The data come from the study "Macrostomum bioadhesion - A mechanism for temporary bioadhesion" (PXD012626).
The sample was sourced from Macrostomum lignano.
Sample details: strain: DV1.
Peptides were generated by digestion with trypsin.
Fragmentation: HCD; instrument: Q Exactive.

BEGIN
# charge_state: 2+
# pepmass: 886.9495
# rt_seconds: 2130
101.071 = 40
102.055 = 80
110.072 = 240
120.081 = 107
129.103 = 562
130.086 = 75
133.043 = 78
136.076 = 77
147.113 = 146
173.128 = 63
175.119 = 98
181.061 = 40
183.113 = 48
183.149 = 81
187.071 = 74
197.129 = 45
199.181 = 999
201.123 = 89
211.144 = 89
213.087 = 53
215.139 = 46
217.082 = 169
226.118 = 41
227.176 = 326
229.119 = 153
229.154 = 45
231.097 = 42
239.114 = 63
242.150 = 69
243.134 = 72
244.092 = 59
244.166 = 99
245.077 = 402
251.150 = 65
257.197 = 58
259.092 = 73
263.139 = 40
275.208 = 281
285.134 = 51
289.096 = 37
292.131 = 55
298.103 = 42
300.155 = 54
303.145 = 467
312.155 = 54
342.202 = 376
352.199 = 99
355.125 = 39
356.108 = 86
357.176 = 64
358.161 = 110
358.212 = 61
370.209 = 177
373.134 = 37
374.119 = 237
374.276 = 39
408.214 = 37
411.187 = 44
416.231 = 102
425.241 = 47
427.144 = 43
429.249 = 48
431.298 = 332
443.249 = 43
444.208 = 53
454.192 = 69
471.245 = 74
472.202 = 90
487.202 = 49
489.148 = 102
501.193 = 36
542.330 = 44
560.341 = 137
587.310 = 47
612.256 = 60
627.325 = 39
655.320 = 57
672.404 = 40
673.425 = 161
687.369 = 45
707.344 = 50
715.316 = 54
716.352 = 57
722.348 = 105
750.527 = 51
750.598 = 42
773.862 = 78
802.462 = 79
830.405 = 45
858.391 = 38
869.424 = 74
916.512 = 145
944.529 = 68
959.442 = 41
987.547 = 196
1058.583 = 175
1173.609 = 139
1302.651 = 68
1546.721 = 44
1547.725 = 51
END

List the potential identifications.
1. LLDEEDAANELEGVKK - 99%

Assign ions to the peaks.
* 102.06 = imm. E
* 129.10 = y1-18
* 130.09 = y1-17
* 147.11 = y1
* 199.18 = a2
* 227.18 = b2
* 257.20 = y2-18
* 275.21 = y2
* 300.16 = internal LEG
* 342.20 = b3
* 356.11 = internal DEE-18
* 357.18 = internal NEL
* 358.16 = internal LDE
* 374.12 = internal DEE
* 374.28 = y3
* 431.30 = y4
* 443.25 = a4
* 471.25 = b4
* 487.20 = internal LDEE
* 489.15 = internal DEED
* 542.33 = y5-18
* 560.34 = y5
* 587.31 = y11^2
* 673.43 = y6
* 707.34 = y13-18^2
* 715.32 = b6
* 716.35 = y13^2
* 773.86 = y14^2
* 802.46 = y7
* 830.41 = y15^2
* 916.51 = y8
* 987.55 = y9
* 1058.58 = y10
* 1173.61 = y11
* 1302.65 = y12
* 1546.72 = y14
* 1547.73 = y14 13C

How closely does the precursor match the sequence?
We calculate m/z 886.9493, so the error is +0.3 ppm.

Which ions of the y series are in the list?
y1, y2, y3, y4, y5, y6, y7, y8, y9, y10, y11, y12, y13, y14 and y15.